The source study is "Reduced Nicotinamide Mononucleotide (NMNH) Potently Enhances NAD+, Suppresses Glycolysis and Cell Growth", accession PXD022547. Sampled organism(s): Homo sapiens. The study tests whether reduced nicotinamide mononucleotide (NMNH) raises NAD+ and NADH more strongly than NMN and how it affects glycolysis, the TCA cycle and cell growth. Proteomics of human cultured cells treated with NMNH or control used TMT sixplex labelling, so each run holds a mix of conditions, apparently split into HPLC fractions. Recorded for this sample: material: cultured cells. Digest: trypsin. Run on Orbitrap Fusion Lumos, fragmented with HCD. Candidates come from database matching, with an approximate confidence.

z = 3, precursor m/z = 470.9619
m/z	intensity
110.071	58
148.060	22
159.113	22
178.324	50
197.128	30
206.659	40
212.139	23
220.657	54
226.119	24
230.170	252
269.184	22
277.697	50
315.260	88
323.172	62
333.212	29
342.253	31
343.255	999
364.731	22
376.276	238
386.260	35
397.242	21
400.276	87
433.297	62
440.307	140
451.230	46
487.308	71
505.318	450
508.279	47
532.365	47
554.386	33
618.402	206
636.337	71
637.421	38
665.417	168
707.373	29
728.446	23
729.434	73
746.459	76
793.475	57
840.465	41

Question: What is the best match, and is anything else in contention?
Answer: [TMT6plex]-LPPQQIEK[TMT6plex]
Confidence: very strong
Not ruled out: n/a

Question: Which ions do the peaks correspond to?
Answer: y1 = 376.276; y2 = 505.318; y3 = 618.402; y4 = 746.459; b1 = 343.255; b2 = 440.307; b4 = 665.417; b5 = 793.475; y2-H2O = 487.308; y4-H2O = 728.446; y4-NH3 = 729.434; y4-H2O++ = 364.731; a1 = 315.260; a4 = 637.421; PQ internal = 226.119; PPQ internal = 323.172; PPQQ internal = 451.230; whole tag = 230.170

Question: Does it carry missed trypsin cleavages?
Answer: None present.